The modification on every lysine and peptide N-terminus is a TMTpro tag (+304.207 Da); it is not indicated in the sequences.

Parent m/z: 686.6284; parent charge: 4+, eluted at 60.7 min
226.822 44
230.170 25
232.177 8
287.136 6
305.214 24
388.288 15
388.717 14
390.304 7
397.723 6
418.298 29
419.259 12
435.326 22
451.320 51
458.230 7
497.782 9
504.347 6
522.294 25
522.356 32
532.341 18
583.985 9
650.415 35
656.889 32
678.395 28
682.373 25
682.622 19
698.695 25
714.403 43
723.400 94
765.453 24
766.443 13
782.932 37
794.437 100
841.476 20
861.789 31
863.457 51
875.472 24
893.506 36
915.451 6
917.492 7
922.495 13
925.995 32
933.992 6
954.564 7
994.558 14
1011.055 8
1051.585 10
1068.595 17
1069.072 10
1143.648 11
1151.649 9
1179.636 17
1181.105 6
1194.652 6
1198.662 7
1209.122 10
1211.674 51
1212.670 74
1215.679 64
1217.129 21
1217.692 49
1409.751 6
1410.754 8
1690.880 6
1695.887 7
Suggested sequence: LW[Trp->Kynurenin]DAVTGQHDKDDQAK (90%)
Modifications: oxidation to kynurenine on W2 | Formula: C101[13C]21H194N26[15N]6O38 | Theoretical neutral mass: 2742.4758 Da | Error: +3.1 ppm | Explained intensity: 50% | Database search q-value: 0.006
What each peak is: {"451.320": "y(1)", "522.356": "y(2)", "650.415": "y(3)", "656.889": "y(6)^2+", "714.403": "y(7)^2+", "782.932": "y(8)^2+", "522.294": "y(8)^3+", "875.472": "y(10)^2+", "583.985": "y(10)^3+", "925.995": "y(11)^2+", "1011.055": "y(13)^2+", "418.298": "b(1)", "723.400": "b(3)", "794.437": "b(4)", "893.506": "b(5)", "994.558": "b(6)", "1179.636": "b(8)", "698.695": "b(13)^3+", "504.347": "y(2)-H2O", "390.304": "a(1)", "766.443": "a(4)", "682.373": "prec-NH3^4+", "287.136": "internal TGQ", "305.214": "intact tag", "682.622": "prec-NH3^4+ M+1"}

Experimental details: Proteins were cut into peptides with trypsin. The instrument in this experiment was Orbitrap Fusion Lumos.